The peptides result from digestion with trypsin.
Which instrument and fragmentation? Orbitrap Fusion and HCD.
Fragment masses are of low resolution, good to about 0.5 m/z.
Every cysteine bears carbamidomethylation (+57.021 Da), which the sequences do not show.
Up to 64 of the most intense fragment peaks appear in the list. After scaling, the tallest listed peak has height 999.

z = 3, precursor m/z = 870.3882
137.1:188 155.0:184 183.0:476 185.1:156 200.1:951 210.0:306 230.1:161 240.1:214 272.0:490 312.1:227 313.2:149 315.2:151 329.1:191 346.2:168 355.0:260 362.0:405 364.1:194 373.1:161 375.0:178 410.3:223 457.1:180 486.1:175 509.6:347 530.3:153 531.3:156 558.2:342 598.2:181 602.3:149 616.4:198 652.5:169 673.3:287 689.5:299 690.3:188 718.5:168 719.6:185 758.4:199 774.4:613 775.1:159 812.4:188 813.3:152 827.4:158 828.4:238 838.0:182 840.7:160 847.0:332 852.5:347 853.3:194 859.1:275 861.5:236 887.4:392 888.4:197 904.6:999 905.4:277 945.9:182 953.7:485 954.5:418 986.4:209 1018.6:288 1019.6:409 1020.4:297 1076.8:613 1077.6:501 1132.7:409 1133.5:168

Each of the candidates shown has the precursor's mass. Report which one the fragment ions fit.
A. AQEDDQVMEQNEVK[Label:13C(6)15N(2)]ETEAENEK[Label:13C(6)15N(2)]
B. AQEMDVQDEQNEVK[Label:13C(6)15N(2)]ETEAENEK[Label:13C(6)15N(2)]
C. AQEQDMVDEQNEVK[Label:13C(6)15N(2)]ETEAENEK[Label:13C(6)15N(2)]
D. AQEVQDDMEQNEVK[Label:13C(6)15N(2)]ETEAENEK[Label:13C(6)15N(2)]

Option C: AQEQDMVDEQNEVK[Label:13C(6)15N(2)]ETEAENEK[Label:13C(6)15N(2)]. Matches among the b and y ions: 8 for A, 9 for B, 13 for C and 8 for D.

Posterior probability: 99%
Peak annotations:
- y1-H2O, 137.1
- y1, 155.0
- b2-NH3, 183.0
- b2, 200.1
- b3-NH3, 312.1
- b3, 329.1
- b4, 457.1
- y5, 598.2
- y11-H2O^2+, 652.5
- y12^2+ or y18^3+, 718.5
- y7, 828.4
- y14^2+ or y21^3+, 847.0
- y15^2+, 904.6
- y16^2+, 953.7
- y17^2+, 1019.6
- y18^2+, 1076.8